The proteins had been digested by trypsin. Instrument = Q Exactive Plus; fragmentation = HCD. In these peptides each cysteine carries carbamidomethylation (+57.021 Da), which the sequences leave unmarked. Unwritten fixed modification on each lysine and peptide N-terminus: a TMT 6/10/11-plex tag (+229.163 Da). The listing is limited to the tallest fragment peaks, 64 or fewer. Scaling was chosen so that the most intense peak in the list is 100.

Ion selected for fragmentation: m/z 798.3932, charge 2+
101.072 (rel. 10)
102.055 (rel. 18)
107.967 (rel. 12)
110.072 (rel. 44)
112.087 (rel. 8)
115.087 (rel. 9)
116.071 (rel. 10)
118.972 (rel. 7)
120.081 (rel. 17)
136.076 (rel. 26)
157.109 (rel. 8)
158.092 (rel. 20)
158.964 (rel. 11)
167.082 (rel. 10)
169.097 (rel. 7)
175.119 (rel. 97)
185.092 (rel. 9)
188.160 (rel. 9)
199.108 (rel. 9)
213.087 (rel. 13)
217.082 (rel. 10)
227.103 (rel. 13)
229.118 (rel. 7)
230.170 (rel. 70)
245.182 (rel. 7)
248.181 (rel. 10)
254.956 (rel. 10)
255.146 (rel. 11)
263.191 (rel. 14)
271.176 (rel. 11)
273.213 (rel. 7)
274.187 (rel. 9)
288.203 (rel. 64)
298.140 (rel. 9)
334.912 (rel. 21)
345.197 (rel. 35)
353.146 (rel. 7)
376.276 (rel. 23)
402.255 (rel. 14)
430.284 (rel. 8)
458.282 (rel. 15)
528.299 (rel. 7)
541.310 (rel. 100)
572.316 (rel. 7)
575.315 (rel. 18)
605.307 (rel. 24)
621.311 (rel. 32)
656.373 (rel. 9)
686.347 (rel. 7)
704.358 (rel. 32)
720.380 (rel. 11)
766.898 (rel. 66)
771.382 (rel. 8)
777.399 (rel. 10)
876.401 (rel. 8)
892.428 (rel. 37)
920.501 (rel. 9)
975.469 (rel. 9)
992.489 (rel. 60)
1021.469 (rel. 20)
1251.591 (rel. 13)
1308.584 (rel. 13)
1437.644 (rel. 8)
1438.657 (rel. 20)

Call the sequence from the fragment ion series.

The precursor is at m/z 798.3932, its charge is 2+, and its neutral mass is 1594.772 Da.

The y-ion series, read from the C-terminus, with a start of 19.018 (water plus a proton):
y1 175.119: +156.101 = R
y2 288.203: +113.084 = L/I
y? 575.315: +287.112 = a gap, perhaps T + W
y? 704.358: +129.043 = E
y? 876.401: +172.043 = a gap, perhaps D + G
y? 975.469: +99.068 = V
y? 1251.591: +276.122 = a gap, perhaps E + F
What is left from the last y ion to MH+: 344.19 = D with the terminal +229.16

Reading the b ions from the N-terminus, with a proton (1.007) as the start:
b1 345.197: +344.190 = D with the terminal +229.16
b2 458.282: +113.085 = L/I
b3 621.311: +163.029 = M(+31.99)
b4 720.380: +99.069 = V
b5 777.399: +57.019 = G
b6 892.428: +115.029 = D
b7 1021.469: +129.041 = E
b? 1308.584: +287.115 = a gap, perhaps T + W
Last b ion to whole peptide (MH+, less water): 269.18 = a gap, perhaps L/I + R

The steps fix DLM[+31.9898]VGDE[gap 287.115]LR, where a mass stands for residues that they leave open. Each L may be isoleucine.

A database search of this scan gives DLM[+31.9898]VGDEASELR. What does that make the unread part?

The gap of 287.115 is ASE, calculated 287.112.
Its calculated mass is 1594.771 Da, and the precursor gives 1594.772.

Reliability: 0.90
Peak labels: {"102.055": "immonium E", "112.087": "immonium R-NH3", "157.109": "y1-H2O", "158.092": "y1-NH3", "175.119": "y1", "230.170": "whole tag", "271.176": "y2-NH3", "288.203": "y2", "345.197": "b1", "430.284": "a2", "458.282": "b2", "575.315": "y5", "621.311": "b3", "686.347": "y6-H2O", "704.358": "y6", "720.380": "b4", "777.399": "b5", "876.401": "y8", "892.428": "b6", "975.469": "y9", "1021.469": "b7", "1251.591": "y11", "1308.584": "b10"}